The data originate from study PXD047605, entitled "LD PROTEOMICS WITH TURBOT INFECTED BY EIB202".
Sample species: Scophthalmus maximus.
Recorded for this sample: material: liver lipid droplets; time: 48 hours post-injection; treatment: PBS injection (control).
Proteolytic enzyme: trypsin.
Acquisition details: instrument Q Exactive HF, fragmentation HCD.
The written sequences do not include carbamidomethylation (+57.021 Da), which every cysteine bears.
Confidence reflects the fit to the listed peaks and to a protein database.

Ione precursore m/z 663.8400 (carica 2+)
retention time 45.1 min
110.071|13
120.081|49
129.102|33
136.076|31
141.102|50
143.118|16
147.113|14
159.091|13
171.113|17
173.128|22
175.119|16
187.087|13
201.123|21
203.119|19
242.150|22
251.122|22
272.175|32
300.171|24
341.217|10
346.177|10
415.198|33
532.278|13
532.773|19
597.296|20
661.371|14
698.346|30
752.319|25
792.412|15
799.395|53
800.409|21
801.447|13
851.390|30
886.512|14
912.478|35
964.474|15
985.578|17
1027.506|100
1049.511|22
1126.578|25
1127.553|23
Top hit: LWDLTTGYTTR - near certain
Molecular formula: C60H91N15O19
Calculated mass: 1325.6616 Da
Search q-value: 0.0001
Precursor neutral mass: 1325.665 Da
Residues whose order the peaks leave open: L1-W2, G7-T10
Marked peaks: 136.076 imm(Y), 159.091 imm(W), 175.119 y1, 272.175 a2, 300.171 b2, 415.198 b3, 597.296 y5, 698.346 y6, 799.395 y7, 912.478 y8, 1027.506 y9